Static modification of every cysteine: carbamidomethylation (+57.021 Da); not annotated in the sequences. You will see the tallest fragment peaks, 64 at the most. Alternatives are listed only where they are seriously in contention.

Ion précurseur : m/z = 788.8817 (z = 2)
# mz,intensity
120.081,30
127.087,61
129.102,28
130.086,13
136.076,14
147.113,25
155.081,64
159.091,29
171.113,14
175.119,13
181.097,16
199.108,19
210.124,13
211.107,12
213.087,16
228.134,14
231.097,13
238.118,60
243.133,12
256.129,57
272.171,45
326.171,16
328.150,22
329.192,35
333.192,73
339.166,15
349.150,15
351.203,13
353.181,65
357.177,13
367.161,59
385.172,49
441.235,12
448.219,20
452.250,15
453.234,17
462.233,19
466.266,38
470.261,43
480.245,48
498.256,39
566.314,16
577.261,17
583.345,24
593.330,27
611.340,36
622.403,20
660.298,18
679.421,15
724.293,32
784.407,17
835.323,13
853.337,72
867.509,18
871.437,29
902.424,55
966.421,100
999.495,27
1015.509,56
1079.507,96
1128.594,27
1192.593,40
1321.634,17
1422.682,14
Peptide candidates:
1. GPTELLIEM(+15.99)EDWK (prob. 99%)
Formula: C70H109N15O24S
Monoisotopic mass: 1575.7491 Da
Mass error: -0.1 ppm
From protein: Fibrinogen beta chain (FGB, P02675)
Organism: Homo sapiens
Identified fragments: 127.09 = a2 | 129.10 = y1-H2O | 130.09 = y1-NH3 | 147.11 = y1 | 155.08 = b2 | 159.09 = Imm-W | 171.11 = int PT-CO | 181.10 = int PT-H2O | 199.11 = int PT | 213.09 = int TE-H2O | 228.13 = a3 | 231.10 = int TE | 238.12 = b3-H2O | 243.13 = int EL | 256.13 = b3 | 328.15 = int PTE | 333.19 = y2 | 357.18 = a4 | 367.16 = b4-H2O | 385.17 = b4 | 441.24 = int PTEL | 448.22 = y3 | 470.26 = a5 | 480.25 = b5-H2O | 498.26 = b5 | 577.26 = y4 | 583.35 = a6 | 593.33 = b6-H2O | 611.34 = b6 | 660.30 = y5-CH4SO | 724.29 = y5 | 835.32 = y6-H2O | 853.34 = y6 | 902.42 = y7-CH4SO | 966.42 = y7 | 1015.51 = y8-CH4SO | 1079.51 = y8 | 1128.59 = y9-CH4SO | 1192.59 = y9 | 1321.63 = y10 | 1422.68 = y11

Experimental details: organism=Homo sapiens. Conditions of this sample: material: serum antibodies; extract: desmoglein affinity-purified (bound) fraction; method: LC-MS/MS, Q Exactive Plus. Fragmentation by HCD.